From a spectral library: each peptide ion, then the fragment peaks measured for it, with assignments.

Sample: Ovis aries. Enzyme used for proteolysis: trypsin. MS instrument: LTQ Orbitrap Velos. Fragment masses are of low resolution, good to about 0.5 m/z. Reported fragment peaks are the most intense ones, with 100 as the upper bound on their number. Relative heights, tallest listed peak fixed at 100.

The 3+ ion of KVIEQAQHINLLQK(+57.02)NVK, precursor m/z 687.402
  mz[197.17]=7
  mz[215.10]=7
  mz[228.18]=11 "b2 or y2-H2O"
  mz[246.18]=7 "y2"
  mz[271.13]=9
  mz[341.15]=19
  mz[360.34]=10 "y3"
  mz[371.10]=8
  mz[452.42]=8 "b4-H2O"
  mz[453.67]=20
  mz[454.33]=20
  mz[467.61]=16
  mz[468.30]=8
  mz[470.30]=10 "b4"
  mz[510.49]=13
  mz[511.29]=10
  mz[545.42]=21 "y4"
  mz[550.69]=7
  mz[558.45]=8
  mz[570.34]=8
  mz[572.18]=11
  mz[573.02]=7
  mz[580.79]=7
  mz[581.55]=10 "b10²⁺"
  mz[582.52]=8
  mz[593.65]=7
  mz[616.00]=10
  mz[623.82]=7
  mz[629.04]=9 "b11-H2O²⁺"
  mz[629.95]=12
  mz[632.64]=8 "y10²⁺"
  mz[634.09]=10
  mz[637.73]=7
  mz[638.70]=16
  mz[643.19]=9
  mz[651.66]=9
  mz[653.99]=13
  mz[655.53]=20
  mz[656.50]=32 "y5-NH3"
  mz[657.54]=13 "y5-NH3 13C"
  mz[695.20]=9
  mz[704.95]=13
  mz[707.47]=9
  mz[719.48]=7
  mz[723.43]=9
  mz[732.98]=9
  mz[758.48]=8 "b13²⁺"
  mz[761.66]=7
  mz[779.58]=7 "b7-H2O"
  mz[780.49]=8 "b7-NH3"
  mz[786.65]=60 "y6"
  mz[787.54]=26 "y6 13C"
  mz[788.86]=15
  mz[796.21]=13 "y13²⁺"
  mz[797.50]=21 "b7"
  mz[798.58]=23
  mz[820.24]=14
  mz[822.60]=7
  mz[824.01]=9
  mz[833.98]=10
  mz[842.91]=9
  mz[844.69]=13
  mz[850.90]=6
  mz[851.69]=9
  mz[860.85]=20 "y14²⁺"
  mz[863.39]=8
  mz[865.16]=10
  mz[867.74]=7
  mz[883.72]=8
  mz[894.91]=13
  mz[899.73]=33 "y7"
  mz[900.72]=11 "y7 13C"
  mz[908.42]=11
  mz[909.48]=8
  mz[917.42]=100 "y15²⁺"
  mz[918.37]=18
  mz[919.49]=6
  mz[929.25]=7
  mz[934.59]=54 "b8"
  mz[935.70]=19 "b8 13C"
  mz[936.66]=11
  mz[949.13]=12
  mz[958.46]=19
  mz[967.07]=65
  mz[968.04]=19
  mz[971.52]=7
  mz[996.60]=12
  mz[997.80]=9
  mz[1013.73]=72 "y8"
  mz[1014.80]=36 "y8 13C"
  mz[1015.74]=14
  mz[1077.89]=6
  mz[1103.80]=7
  mz[1104.58]=9
  mz[1111.27]=7
  mz[1126.78]=16 "y9"
  mz[1127.85]=13 "y9 13C"
  mz[1144.85]=10
  mz[1275.01]=6
  mz[1416.83]=6
Probability: 85%